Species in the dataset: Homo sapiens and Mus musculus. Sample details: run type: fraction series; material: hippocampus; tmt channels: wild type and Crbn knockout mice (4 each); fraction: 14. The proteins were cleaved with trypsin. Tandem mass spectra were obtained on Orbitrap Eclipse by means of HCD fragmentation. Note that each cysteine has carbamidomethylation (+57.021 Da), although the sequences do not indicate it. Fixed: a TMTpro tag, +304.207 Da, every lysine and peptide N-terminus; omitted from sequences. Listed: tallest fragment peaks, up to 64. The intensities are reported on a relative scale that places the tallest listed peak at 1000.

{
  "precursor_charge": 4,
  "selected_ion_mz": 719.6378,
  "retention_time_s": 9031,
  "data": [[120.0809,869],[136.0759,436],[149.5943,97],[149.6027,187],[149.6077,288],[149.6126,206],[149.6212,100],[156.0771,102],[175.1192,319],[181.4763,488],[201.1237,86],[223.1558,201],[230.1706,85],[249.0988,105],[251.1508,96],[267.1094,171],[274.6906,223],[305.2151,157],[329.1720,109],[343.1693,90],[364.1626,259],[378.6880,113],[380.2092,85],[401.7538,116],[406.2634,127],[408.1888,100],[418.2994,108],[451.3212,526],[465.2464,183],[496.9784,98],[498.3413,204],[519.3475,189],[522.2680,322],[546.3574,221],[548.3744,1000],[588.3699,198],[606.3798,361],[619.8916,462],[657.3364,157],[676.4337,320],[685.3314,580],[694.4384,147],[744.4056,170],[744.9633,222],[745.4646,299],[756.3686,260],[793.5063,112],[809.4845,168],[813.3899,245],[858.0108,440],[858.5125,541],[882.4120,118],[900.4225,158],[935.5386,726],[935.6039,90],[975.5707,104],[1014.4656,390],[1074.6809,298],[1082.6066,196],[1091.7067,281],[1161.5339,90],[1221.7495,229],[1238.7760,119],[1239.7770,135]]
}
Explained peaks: 175.12: y1; 498.34: y4; 1091.71: y10; 546.36: y10^2; 1238.78: y11; 619.89: y11^2; 676.43: y12^2; 744.96: y13^2; 496.98: y13^3; 809.48: y14^2; 858.01: y15^2; 465.25: b1; 522.27: b2; 685.33: b3; 756.37: b4; 813.39: b5; 900.42: b6; 1014.47: b7; 1161.53: b8; 694.44: y6-NH3; 793.51: y7-NH3; 1074.68: y10-NH3; 1221.75: y11-NH3; 882.41: b6-H2O; 657.34: a3; 223.16: internal HI-CO; 249.10: internal EH-H2O; 251.15: internal HI; 267.11: internal EH; 364.16: internal PEH; 120.08: immonium F; 136.08: immonium Y; 305.22: tag ion; 745.46: y13^2 M+1; 858.51: y15^2 M+1; 1239.78: y11 M+1
Proposed peptide: CGYAGSNFPEHIFPALVGRPIIR
Reliability: 0.99
Runners-up: none close
Modifications: only the fixed ones
Chemical formula: C126[13C]7H204N34[15N]2O33S
Precursor mass error: -2.3 ppm
Intensity explained: 60%
Backbone bonds with an ion: 15 of 22
Observed mass: 2874.522 Da
Order not shown by the fragments: P14-R19, P20-I22